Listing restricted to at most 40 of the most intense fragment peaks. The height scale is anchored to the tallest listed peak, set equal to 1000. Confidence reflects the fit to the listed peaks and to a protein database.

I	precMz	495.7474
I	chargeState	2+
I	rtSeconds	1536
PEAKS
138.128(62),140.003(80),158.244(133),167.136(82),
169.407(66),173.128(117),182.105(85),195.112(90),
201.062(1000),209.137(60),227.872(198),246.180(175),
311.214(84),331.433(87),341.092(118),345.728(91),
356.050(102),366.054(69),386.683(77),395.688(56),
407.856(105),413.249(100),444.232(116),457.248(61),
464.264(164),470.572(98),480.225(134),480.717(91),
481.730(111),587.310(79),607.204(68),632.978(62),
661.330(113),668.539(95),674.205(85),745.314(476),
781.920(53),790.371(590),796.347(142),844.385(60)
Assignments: y2 +VK 246.180 | y5 +YHD 661.330 | y6 +E 790.371 | y6(2+) 395.688 | b6 745.314 | b7 +V 844.385 | y6-18(2+) 386.683 | a2 173.128
Peptide matches: {"TVEYHDVK": "highly likely, 95%"}
PTMs: none
Calculated monoisotopic mass: 989.4818 Da
Explained intensity: 30%
Bonds covered: 4 of 7
Source protein: Uncharacterized protein (A0A8R2AR03)
Organism: Bombyx mori
Measured neutral mass: 989.480 Da
Cleavage: one end was not made by the enzyme

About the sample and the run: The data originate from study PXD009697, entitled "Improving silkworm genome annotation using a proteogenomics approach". In terms of species, the sample is from Bombyx mori. Protease used: trypsin. Instrument used: LTQ Orbitrap.